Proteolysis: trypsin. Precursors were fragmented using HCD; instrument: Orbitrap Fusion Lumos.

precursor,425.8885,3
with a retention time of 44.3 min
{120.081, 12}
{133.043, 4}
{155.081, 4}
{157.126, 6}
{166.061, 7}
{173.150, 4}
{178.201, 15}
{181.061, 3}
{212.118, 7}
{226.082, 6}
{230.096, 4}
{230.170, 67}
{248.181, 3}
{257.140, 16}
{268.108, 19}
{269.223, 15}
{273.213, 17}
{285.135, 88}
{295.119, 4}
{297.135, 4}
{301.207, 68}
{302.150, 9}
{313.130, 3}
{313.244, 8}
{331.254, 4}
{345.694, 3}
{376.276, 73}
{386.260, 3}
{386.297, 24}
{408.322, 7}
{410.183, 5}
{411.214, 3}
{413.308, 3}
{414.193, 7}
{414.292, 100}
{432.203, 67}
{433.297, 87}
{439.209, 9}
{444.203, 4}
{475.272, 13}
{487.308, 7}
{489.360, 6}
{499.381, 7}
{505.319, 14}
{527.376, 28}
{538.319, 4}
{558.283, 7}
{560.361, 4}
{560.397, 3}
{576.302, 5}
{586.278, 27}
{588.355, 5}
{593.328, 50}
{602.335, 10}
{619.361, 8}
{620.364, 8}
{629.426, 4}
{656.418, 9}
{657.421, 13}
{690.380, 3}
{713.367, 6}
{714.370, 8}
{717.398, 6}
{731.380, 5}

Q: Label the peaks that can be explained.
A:
- 376.276: y(1)
- 433.297: y(2)
- 593.328: y(3)
- 690.380: y(4)
- 345.694: y(4)^2
- 285.135: b(2)
- 432.203: b(3)
- 586.278: b(5)
- 576.302: y(3)-NH3
- 414.193: b(3)-H2O
- 257.140: a(2)
- 558.283: a(5)
- 155.081: internal PG
- 302.150: internal FPG
- 439.209: internal HFPG
- 120.081: imm. F
- 133.043: imm. C(cam)
- 230.170: intact tag

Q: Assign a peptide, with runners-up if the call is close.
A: FHFPGPC[+57.0215]GK[+229.1629]
Est. probability: 0.99

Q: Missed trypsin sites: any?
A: The peptide contains none.